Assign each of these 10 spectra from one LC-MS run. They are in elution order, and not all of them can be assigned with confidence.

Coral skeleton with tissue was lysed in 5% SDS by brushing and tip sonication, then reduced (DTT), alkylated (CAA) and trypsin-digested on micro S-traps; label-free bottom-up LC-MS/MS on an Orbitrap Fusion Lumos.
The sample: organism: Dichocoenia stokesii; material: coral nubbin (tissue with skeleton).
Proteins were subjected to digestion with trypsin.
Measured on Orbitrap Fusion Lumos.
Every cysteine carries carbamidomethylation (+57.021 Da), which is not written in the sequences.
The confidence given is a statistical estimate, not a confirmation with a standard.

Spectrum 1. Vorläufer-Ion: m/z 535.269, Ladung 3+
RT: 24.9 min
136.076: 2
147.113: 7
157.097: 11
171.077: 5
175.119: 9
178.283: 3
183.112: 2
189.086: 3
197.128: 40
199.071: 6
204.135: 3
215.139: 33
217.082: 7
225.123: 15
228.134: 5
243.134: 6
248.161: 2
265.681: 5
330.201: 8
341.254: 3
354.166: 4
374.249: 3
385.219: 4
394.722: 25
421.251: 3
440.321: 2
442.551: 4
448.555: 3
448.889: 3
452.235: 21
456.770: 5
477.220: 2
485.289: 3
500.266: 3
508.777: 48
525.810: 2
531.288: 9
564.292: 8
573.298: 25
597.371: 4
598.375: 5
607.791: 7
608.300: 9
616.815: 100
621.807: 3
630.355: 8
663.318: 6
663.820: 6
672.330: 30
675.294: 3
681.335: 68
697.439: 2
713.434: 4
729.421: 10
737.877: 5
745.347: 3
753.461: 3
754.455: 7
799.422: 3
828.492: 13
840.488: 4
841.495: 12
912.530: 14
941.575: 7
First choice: ELESELDEERK[+14.0157]GR, probability 60% / ELESELDEER[+14.0157]KGR, probability 20% / ELESELDEE[+14.0157]RKGR, probability 5% / anything else, probability 15%
Annotation (top candidate):
136.076: 2 [?]
147.113: 7 [?]
157.097: 11 [?]
171.077: 5 [?]
175.119: 9 [y1]
178.283: 3 [?]
183.112: 2 [?]
189.086: 3 [ES-28 internal]
197.128: 40 [?]
199.071: 6 [ES-18 internal]
204.135: 3 [?]
215.139: 33 [a2]
217.082: 7 [ES internal]
225.123: 15 [b2-18]
228.134: 5 [?]
243.134: 6 [b2]
248.161: 2 [?]
265.681: 5 [y4^2]
330.201: 8 [y5^2]
341.254: 3 [?]
354.166: 4 [b3-18]
374.249: 3 [y3]
385.219: 4 [?]
394.722: 25 [y6^2]
421.251: 3 [?]
440.321: 2 [?]
442.551: 4 [?]
448.555: 3 [?]
448.889: 3 [?]
452.235: 21 [y7^2]
456.770: 5 [?]
477.220: 2 [?]
485.289: 3 [?]
500.266: 3 [y8-17^2]
508.777: 48 [y8^2]
525.810: 2 [?]
531.288: 9 [?]
564.292: 8 [y9-18^2]
573.298: 25 [y9^2]
597.371: 4 [?]
598.375: 5 [?]
607.791: 7 [?]
608.300: 9 [y10-17^2]
616.815: 100 [y10^2]
621.807: 3 [?]
630.355: 8 [?]
663.318: 6 [?]
663.820: 6 [?]
672.330: 30 [y11-18^2]
675.294: 3 [?]
681.335: 68 [y11^2]
697.439: 2 [?]
713.434: 4 [?]
729.421: 10 [?]
737.877: 5 [y12^2]
745.347: 3 [?]
753.461: 3 [?]
754.455: 7 [?]
799.422: 3 [?]
828.492: 13 [?]
840.488: 4 [?]
841.495: 12 [?]
912.530: 14 [?]
941.575: 7 [?]

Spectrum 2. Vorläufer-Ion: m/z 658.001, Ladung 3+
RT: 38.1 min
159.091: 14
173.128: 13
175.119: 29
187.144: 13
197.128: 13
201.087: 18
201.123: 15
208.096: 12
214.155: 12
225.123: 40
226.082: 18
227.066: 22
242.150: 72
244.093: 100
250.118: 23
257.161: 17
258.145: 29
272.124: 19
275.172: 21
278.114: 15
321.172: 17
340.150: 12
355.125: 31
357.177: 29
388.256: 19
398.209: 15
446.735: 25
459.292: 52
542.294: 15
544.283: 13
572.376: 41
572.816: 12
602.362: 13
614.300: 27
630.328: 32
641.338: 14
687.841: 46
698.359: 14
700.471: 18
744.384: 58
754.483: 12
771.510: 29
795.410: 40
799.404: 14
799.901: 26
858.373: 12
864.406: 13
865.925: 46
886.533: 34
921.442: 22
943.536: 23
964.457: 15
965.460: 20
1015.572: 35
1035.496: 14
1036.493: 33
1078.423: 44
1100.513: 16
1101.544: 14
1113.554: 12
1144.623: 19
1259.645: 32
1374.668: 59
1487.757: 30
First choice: LQDQLDDEEDAK[+14.0157]VALQK, probability 45% / anything else, probability 55%
Annotation:
159.091: 14 [?]
173.128: 13 [?]
175.119: 29 [?]
187.144: 13 [?]
197.128: 13 [?]
201.087: 18 [?]
201.123: 15 [?]
208.096: 12 [?]
214.155: 12 [a2]
225.123: 40 [b2-17]
226.082: 18 [?]
227.066: 22 [?]
242.150: 72 [b2]
244.093: 100 [QD internal]
250.118: 23 [?]
257.161: 17 [y2-18]
258.145: 29 [y2-17]
272.124: 19 [?]
275.172: 21 [y2]
278.114: 15 [?]
321.172: 17 [?]
340.150: 12 [b3-17]
355.125: 31 [?]
357.177: 29 [b3]
388.256: 19 [y3]
398.209: 15 [?]
446.735: 25 [?]
459.292: 52 [y4]
542.294: 15 [?]
544.283: 13 [?]
572.376: 41 [?]
572.816: 12 [y10^2]
602.362: 13 [?]
614.300: 27 [?]
630.328: 32 [y11^2]
641.338: 14 [?]
687.841: 46 [y12^2]
698.359: 14 [?]
700.471: 18 [y6]
744.384: 58 [y13^2]
754.483: 12 [y7-17]
771.510: 29 [y7]
795.410: 40 [?]
799.404: 14 [y14-18^2]
799.901: 26 [y14-17^2]
858.373: 12 [?]
864.406: 13 [?]
865.925: 46 [y15^2]
886.533: 34 [y8]
921.442: 22 [y16-17^2]
943.536: 23 [?]
964.457: 15 [?]
965.460: 20 [?]
1015.572: 35 [y9]
1035.496: 14 [?]
1036.493: 33 [?]
1078.423: 44 [?]
1100.513: 16 [?]
1101.544: 14 [?]
1113.554: 12 [?]
1144.623: 19 [y10]
1259.645: 32 [y11]
1374.668: 59 [y12]
1487.757: 30 [y13]

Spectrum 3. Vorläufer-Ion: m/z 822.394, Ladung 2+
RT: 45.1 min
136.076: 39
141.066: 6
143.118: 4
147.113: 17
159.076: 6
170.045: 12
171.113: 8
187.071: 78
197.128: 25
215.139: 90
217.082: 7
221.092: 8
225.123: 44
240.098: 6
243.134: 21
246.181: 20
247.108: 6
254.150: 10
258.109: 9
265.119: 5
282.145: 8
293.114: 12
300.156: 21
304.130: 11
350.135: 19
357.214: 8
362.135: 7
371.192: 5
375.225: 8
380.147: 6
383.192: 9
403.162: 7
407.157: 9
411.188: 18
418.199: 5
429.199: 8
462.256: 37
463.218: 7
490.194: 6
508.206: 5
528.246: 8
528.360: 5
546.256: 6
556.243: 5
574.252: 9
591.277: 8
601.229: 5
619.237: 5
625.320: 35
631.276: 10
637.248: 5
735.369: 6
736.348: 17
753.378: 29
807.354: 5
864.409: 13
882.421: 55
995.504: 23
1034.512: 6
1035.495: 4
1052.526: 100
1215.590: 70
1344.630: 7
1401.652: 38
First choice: ELGEYGIQ[+0.9840]QYSEVK, probability 99%
Mods: deamidation on Q8 | Bond coverage: 12 of 13
Annotation:
136.076: 39 [Imm-Y]
141.066: 6 [?]
143.118: 4 [LG-28 internal]
147.113: 17 [y1]
159.076: 6 [GE-28 internal]
170.045: 12 [?]
171.113: 8 [LG internal]
187.071: 78 [GE internal]
197.128: 25 [?]
215.139: 90 [a2]
217.082: 7 [SE internal]
221.092: 8 [YG internal]
225.123: 44 [b2-18]
240.098: 6 [?]
243.134: 21 [b2]
246.181: 20 [y2]
247.108: 6 [?]
254.150: 10 [?]
258.109: 9 [Q[+0.9840]Q internal]
265.119: 5 [EY-28 internal]
282.145: 8 [b3-18]
293.114: 12 [EY internal]
300.156: 21 [b3]
304.130: 11 [?]
350.135: 19 [GEY internal]
357.214: 8 [y3-18]
362.135: 7 [YSE-18 internal]
371.192: 5 [IQ[+0.9840]Q internal]
375.225: 8 [y3]
380.147: 6 [YSE internal]
383.192: 9 [?]
403.162: 7 [?]
407.157: 9 [GEYG internal]
411.188: 18 [b4-18]
418.199: 5 [?]
429.199: 8 [b4]
462.256: 37 [y4]
463.218: 7 [LGEY internal]
490.194: 6 [?]
508.206: 5 [Q[+0.9840]QYS internal]
528.246: 8 [?]
528.360: 5 [?]
546.256: 6 [?]
556.243: 5 [?]
574.252: 9 [b5-18]
591.277: 8 [?]
601.229: 5 [?]
619.237: 5 [?]
625.320: 35 [y5]
631.276: 10 [b6-18]
637.248: 5 [?]
735.369: 6 [y6-18]
736.348: 17 [y6-17]
753.378: 29 [y6]
807.354: 5 [?]
864.409: 13 [y7-18]
882.421: 55 [y7]
995.504: 23 [y8]
1034.512: 6 [y9-18]
1035.495: 4 [y9-17]
1052.526: 100 [y9]
1215.590: 70 [y10]
1344.630: 7 [y11]
1401.652: 38 [y12]

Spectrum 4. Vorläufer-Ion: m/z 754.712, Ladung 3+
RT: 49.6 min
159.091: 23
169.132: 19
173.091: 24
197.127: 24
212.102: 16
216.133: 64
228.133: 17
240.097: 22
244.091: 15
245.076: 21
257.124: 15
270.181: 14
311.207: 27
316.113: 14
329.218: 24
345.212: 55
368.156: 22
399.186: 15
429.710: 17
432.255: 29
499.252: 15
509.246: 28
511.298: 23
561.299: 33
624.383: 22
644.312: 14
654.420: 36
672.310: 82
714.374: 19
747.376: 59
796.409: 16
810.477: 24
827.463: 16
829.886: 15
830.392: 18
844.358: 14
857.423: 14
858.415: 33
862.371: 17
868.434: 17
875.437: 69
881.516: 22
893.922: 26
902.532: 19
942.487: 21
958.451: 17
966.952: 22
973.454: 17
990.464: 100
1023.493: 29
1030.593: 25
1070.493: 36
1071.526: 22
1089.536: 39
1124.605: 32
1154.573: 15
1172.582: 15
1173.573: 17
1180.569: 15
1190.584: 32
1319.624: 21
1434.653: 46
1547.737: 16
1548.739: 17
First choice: SKLEQQIDETVDQWEREK picked at isotope +1, probability 99%
Mods: none | Bond coverage: 12 of 17
Annotation:
159.091: 23 [Imm-W]
169.132: 19 [?]
173.091: 24 [?]
197.127: 24 [?]
212.102: 16 [?]
216.133: 64 [b2]
228.133: 17 [?]
240.097: 22 [?]
244.091: 15 [DQ internal]
245.076: 21 [DE internal]
257.124: 15 [QQ internal]
270.181: 14 [?]
311.207: 27 [b3-18]
316.113: 14 [?]
329.218: 24 [b3]
345.212: 55 [?]
368.156: 22 [?]
399.186: 15 [?]
429.710: 17 [y6-17^2]
432.255: 29 [y3]
499.252: 15 [LEQQ internal]
509.246: 28 [?]
511.298: 23 [?]
561.299: 33 [y4]
624.383: 22 [?]
644.312: 14 [?]
654.420: 36 [?]
672.310: 82 [?]
714.374: 19 [b6]
747.376: 59 [y5]
796.409: 16 [?]
810.477: 24 [?]
827.463: 16 [b7]
829.886: 15 [y13-17^2]
830.392: 18 [y13-17^2 M+1]
844.358: 14 [?]
857.423: 14 [y6-18]
858.415: 33 [y6-17]
862.371: 17 [?]
868.434: 17 [?]
875.437: 69 [y6]
881.516: 22 [?]
893.922: 26 [y14-17^2]
902.532: 19 [?]
942.487: 21 [b8]
958.451: 17 [?]
966.952: 22 [y15^2]
973.454: 17 [?]
990.464: 100 [y7]
1023.493: 29 [y16^2]
1030.593: 25 [?]
1070.493: 36 [?]
1071.526: 22 [b9]
1089.536: 39 [y8]
1124.605: 32 [?]
1154.573: 15 [b10-18]
1172.582: 15 [b10]
1173.573: 17 [?]
1180.569: 15 [?]
1190.584: 32 [y9]
1319.624: 21 [y10]
1434.653: 46 [y11]
1547.737: 16 [y12]
1548.739: 17 [y12 M+1]

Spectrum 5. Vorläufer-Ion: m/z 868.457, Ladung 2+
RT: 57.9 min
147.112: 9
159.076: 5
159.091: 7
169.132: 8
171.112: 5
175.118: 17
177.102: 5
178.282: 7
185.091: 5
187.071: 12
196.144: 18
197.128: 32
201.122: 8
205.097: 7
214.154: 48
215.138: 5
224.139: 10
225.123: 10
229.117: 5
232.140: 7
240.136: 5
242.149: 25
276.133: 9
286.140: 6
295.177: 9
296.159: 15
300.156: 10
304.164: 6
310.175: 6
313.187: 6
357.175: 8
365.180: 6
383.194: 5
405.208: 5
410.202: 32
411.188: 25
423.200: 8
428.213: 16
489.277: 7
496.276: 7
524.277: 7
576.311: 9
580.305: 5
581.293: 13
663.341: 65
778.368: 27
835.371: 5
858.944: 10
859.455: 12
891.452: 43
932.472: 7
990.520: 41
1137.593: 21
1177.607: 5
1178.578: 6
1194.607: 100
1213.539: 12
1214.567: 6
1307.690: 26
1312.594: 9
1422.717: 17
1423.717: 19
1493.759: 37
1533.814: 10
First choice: NVVDVAFVIDSSGSIGR picked at isotope +1, probability 99%
Mods: none | Bond coverage: 11 of 16
Annotation:
147.112: 9 [?]
159.076: 5 [?]
159.091: 7 [?]
169.132: 8 [?]
171.112: 5 [VA internal]
175.118: 17 [y1]
177.102: 5 [?]
178.282: 7 [?]
185.091: 5 [?]
187.071: 12 [?]
196.144: 18 [?]
197.128: 32 [?]
201.122: 8 [SI internal]
205.097: 7 [?]
214.154: 48 [?]
215.138: 5 [?]
224.139: 10 [?]
225.123: 10 [?]
229.117: 5 [ID internal]
232.140: 7 [y2]
240.136: 5 [?]
242.149: 25 [?]
276.133: 9 [?]
286.140: 6 [DVA internal]
295.177: 9 [b3-18]
296.159: 15 [b3-17]
300.156: 10 [?]
304.164: 6 [?]
310.175: 6 [?]
313.187: 6 [b3]
357.175: 8 [?]
365.180: 6 [?]
383.194: 5 [?]
405.208: 5 [?]
410.202: 32 [b4-18]
411.188: 25 [b4-17]
423.200: 8 [?]
428.213: 16 [b4]
489.277: 7 [y5]
496.276: 7 [?]
524.277: 7 [?]
576.311: 9 [y6]
580.305: 5 [b6-18]
581.293: 13 [b6-17]
663.341: 65 [y7]
778.368: 27 [y8]
835.371: 5 [?]
858.944: 10 [prec-18^2]
859.455: 12 [?]
891.452: 43 [y9]
932.472: 7 [?]
990.520: 41 [y10]
1137.593: 21 [y11]
1177.607: 5 [?]
1178.578: 6 [?]
1194.607: 100 [?]
1213.539: 12 [?]
1214.567: 6 [?]
1307.690: 26 [y13]
1312.594: 9 [?]
1422.717: 17 [y14]
1423.717: 19 [y14 M+1]
1493.759: 37 [?]
1533.814: 10 [?]

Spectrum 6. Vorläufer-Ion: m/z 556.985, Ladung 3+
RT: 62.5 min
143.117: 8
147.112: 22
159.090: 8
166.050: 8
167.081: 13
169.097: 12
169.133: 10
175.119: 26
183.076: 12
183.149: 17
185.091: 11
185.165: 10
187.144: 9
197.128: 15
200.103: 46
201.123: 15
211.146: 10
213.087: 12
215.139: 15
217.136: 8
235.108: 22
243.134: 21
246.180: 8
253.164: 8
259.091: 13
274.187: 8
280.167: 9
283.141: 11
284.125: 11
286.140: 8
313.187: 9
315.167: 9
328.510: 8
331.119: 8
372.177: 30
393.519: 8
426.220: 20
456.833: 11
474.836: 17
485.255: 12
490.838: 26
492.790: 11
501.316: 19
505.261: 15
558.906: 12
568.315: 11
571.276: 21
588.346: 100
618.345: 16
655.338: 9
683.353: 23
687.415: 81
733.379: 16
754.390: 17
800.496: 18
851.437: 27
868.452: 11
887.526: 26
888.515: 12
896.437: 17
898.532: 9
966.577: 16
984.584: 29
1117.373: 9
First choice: AQIDELPTIVSNLVR picked at isotope +1, probability 99%
Mods: none | Bond coverage: 8 of 14
Annotation:
143.117: 8 [?]
147.112: 22 [?]
159.090: 8 [?]
166.050: 8 [?]
167.081: 13 [?]
169.097: 12 [?]
169.133: 10 [?]
175.119: 26 [y1]
183.076: 12 [b2-17]
183.149: 17 [?]
185.091: 11 [?]
185.165: 10 [?]
187.144: 9 [?]
197.128: 15 [?]
200.103: 46 [b2]
201.123: 15 [?]
211.146: 10 [?]
213.087: 12 [?]
215.139: 15 [?]
217.136: 8 [?]
235.108: 22 [?]
243.134: 21 [?]
246.180: 8 [?]
253.164: 8 [?]
259.091: 13 [?]
274.187: 8 [y2]
280.167: 9 [?]
283.141: 11 [?]
284.125: 11 [?]
286.140: 8 [?]
313.187: 9 [b3]
315.167: 9 [SNL internal]
328.510: 8 [?]
331.119: 8 [?]
372.177: 30 [?]
393.519: 8 [?]
426.220: 20 [?]
456.833: 11 [?]
474.836: 17 [?]
485.255: 12 [?]
490.838: 26 [?]
492.790: 11 [?]
501.316: 19 [y4]
505.261: 15 [?]
558.906: 12 [?]
568.315: 11 [?]
571.276: 21 [?]
588.346: 100 [y5]
618.345: 16 [?]
655.338: 9 [?]
683.353: 23 [?]
687.415: 81 [y6]
733.379: 16 [?]
754.390: 17 [?]
800.496: 18 [y7]
851.437: 27 [?]
868.452: 11 [?]
887.526: 26 [?]
888.515: 12 [?]
896.437: 17 [?]
898.532: 9 [?]
966.577: 16 [?]
984.584: 29 [?]
1117.373: 9 [?]

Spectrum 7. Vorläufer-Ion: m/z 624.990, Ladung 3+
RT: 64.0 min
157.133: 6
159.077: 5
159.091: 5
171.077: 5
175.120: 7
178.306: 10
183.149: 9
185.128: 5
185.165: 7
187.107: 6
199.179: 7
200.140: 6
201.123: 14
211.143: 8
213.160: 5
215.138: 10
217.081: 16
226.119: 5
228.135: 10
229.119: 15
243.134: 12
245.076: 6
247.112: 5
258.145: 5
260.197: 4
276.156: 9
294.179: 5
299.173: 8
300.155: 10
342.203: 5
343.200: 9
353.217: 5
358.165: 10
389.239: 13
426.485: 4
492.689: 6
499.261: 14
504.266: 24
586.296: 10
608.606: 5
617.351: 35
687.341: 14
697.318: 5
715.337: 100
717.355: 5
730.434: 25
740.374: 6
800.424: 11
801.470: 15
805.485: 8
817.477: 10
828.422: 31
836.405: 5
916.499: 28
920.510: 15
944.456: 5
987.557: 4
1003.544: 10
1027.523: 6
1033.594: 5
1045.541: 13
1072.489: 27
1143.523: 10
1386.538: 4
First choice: N[+0.9840]RLNSELEDALIDLEK, probability 50% / NRLN[+0.9840]SELEDALIDLEK, probability 45%
Annotation (top candidate):
157.133: 6 [AL-28 internal]
159.077: 5 [?]
159.091: 5 [?]
171.077: 5 [?]
175.120: 7 [?]
178.306: 10 [?]
183.149: 9 [?]
185.128: 5 [AL internal]
185.165: 7 [?]
187.107: 6 [?]
199.179: 7 [?]
200.140: 6 [LN-28 internal]
201.123: 14 [ID-28 internal]
211.143: 8 [?]
213.160: 5 [?]
215.138: 10 [EL-28 internal]
217.081: 16 [SE internal]
226.119: 5 [?]
228.135: 10 [LN internal]
229.119: 15 [ID internal]
243.134: 12 [EL internal]
245.076: 6 [ED internal]
247.112: 5 [?]
258.145: 5 [y2-18]
260.197: 4 [?]
276.156: 9 [y2]
294.179: 5 [?]
299.173: 8 [?]
300.155: 10 [DAL internal]
342.203: 5 [LID internal]
343.200: 9 [?]
353.217: 5 [?]
358.165: 10 [?]
389.239: 13 [y3]
426.485: 4 [?]
492.689: 6 [?]
499.261: 14 [b4]
504.266: 24 [y4]
586.296: 10 [b5]
608.606: 5 [?]
617.351: 35 [y5]
687.341: 14 [a6]
697.318: 5 [?]
715.337: 100 [b6]
717.355: 5 [?]
730.434: 25 [y6]
740.374: 6 [?]
800.424: 11 [a7]
801.470: 15 [y7]
805.485: 8 [?]
817.477: 10 [?]
828.422: 31 [b7]
836.405: 5 [?]
916.499: 28 [y8]
920.510: 15 [?]
944.456: 5 [?]
987.557: 4 [?]
1003.544: 10 [?]
1027.523: 6 [y9-18]
1033.594: 5 [?]
1045.541: 13 [y9]
1072.489: 27 [b9]
1143.523: 10 [b10]
1386.538: 4 [?]

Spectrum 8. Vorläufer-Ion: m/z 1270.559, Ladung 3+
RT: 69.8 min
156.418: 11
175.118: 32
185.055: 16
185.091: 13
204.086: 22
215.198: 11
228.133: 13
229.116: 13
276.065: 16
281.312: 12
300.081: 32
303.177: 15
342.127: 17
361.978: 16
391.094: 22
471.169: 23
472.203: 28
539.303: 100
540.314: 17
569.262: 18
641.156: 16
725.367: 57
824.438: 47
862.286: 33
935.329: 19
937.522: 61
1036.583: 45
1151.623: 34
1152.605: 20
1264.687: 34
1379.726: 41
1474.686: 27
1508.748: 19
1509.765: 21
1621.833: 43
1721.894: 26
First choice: DCDPSTGEPDEEGYEDEYVLEDIDVLVADHVQR picked at isotope +1, probability 90%
Mods: only the fixed ones | Bond coverage: 15 of 32
Annotation:
156.418: 11 [?]
175.118: 32 [y1]
185.055: 16 [?]
185.091: 13 [PS internal]
204.086: 22 [?]
215.198: 11 [?]
228.133: 13 [VQ internal]
229.116: 13 [DI internal]
276.065: 16 [b2]
281.312: 12 [?]
300.081: 32 [?]
303.177: 15 [y2]
342.127: 17 [EPD internal]
361.978: 16 [?]
391.094: 22 [b3]
471.169: 23 [EPDE internal]
472.203: 28 [PSTGE internal]
539.303: 100 [y4]
540.314: 17 [?]
569.262: 18 [?]
641.156: 16 [?]
725.367: 57 [y6]
824.438: 47 [y7]
862.286: 33 [b8]
935.329: 19 [?]
937.522: 61 [y8]
1036.583: 45 [y9]
1151.623: 34 [y10]
1152.605: 20 [?]
1264.687: 34 [y11]
1379.726: 41 [y12]
1474.686: 27 [?]
1508.748: 19 [y13]
1509.765: 21 [?]
1621.833: 43 [y14]
1721.894: 26 [?]

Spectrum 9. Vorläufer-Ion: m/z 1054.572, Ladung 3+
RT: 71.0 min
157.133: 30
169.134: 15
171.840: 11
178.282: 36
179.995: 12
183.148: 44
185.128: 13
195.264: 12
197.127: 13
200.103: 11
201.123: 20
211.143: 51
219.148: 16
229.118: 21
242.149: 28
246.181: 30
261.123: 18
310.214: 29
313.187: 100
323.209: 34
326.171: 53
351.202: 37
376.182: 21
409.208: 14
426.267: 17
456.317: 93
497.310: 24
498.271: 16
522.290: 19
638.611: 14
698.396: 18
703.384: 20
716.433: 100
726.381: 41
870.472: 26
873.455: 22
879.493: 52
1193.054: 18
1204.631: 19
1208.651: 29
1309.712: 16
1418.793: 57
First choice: AIQIAQSGTPGPVFVEFPIDTLYPYPLVK picked at isotope +1, probability 90%
Mods: none | Bond coverage: 11 of 28
Annotation:
157.133: 30 [a2]
169.134: 15 [PV-28 internal]
171.840: 11 [?]
178.282: 36 [?]
179.995: 12 [?]
183.148: 44 [PI-28 internal]
185.128: 13 [b2]
195.264: 12 [?]
197.127: 13 [PV internal]
200.103: 11 [AQ internal]
201.123: 20 [VE-28 internal]
211.143: 51 [PI internal]
219.148: 16 [?]
229.118: 21 [VE internal]
242.149: 28 [IQ internal]
246.181: 30 [y2]
261.123: 18 [YP internal]
310.214: 29 [PLV internal]
313.187: 100 [b3]
323.209: 34 [?]
326.171: 53 [PID internal]
351.202: 37 [PGPV internal]
376.182: 21 [?]
409.208: 14 [?]
426.267: 17 [b4]
456.317: 93 [y4]
497.310: 24 [b5]
498.271: 16 [PGPVF internal]
522.290: 19 [?]
638.611: 14 [?]
698.396: 18 [?]
703.384: 20 [?]
716.433: 100 [y6]
726.381: 41 [?]
870.472: 26 [b9]
873.455: 22 [?]
879.493: 52 [y7]
1193.054: 18 [?]
1204.631: 19 [?]
1208.651: 29 [y10]
1309.712: 16 [?]
1418.793: 57 [y12]

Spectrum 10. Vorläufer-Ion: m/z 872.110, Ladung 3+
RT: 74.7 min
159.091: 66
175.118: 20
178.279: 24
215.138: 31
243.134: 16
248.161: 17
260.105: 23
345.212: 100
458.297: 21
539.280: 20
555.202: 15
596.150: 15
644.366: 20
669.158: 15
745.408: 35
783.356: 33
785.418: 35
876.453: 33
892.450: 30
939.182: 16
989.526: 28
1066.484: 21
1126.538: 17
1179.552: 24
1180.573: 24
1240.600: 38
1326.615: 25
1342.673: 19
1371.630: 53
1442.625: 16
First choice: none found